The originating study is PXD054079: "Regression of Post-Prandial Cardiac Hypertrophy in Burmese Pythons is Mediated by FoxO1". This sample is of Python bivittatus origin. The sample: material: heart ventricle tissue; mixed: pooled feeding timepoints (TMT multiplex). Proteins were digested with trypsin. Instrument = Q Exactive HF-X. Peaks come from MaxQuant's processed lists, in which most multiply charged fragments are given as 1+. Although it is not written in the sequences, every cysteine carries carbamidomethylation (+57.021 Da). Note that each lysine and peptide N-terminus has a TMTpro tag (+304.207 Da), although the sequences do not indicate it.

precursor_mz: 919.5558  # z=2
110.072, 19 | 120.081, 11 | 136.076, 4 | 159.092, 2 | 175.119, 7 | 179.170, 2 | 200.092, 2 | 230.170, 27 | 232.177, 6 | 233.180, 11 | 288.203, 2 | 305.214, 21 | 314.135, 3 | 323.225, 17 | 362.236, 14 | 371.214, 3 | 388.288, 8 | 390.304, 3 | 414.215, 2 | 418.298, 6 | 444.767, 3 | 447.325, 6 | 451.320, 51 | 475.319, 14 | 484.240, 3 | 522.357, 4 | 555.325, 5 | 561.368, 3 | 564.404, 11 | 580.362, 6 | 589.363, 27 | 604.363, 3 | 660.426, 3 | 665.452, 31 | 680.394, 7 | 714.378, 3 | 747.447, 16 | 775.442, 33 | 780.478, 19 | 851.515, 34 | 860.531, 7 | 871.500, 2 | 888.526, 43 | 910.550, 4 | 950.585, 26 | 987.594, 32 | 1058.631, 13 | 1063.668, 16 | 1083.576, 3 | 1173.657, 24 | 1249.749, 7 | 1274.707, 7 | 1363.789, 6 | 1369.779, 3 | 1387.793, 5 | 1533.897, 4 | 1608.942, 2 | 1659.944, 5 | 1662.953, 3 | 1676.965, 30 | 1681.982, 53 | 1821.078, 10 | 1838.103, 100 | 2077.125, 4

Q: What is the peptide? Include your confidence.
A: GLNWLVADTLK - almost certain, 99%

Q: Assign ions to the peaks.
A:
immonium W 159.092
intact tag 305.214
b(1) 362.236
int. LNW 414.215
a(2) 447.325
y(1) 451.320
b(2) 475.319
a(3) 561.368
y(2) 564.404
b(3) 589.363
y(3) 665.452
a(4) 747.447
b(4) 775.442
y(4) 780.478
y(5) 851.515
a(5) 860.531
b(5)-17 871.500
b(5) 888.526
p-18^2 910.550
y(6) 950.585
b(6) 987.594
b(7) 1058.631
y(7) 1063.668
b(8) 1173.657
y(8) 1249.749
b(9) 1274.707
y(9) 1363.789
b(10)-18 1369.779
b(10) 1387.793
p 1838.103

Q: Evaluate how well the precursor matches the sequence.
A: Theoretical m/z = 919.5552, thus error = +0.6 ppm.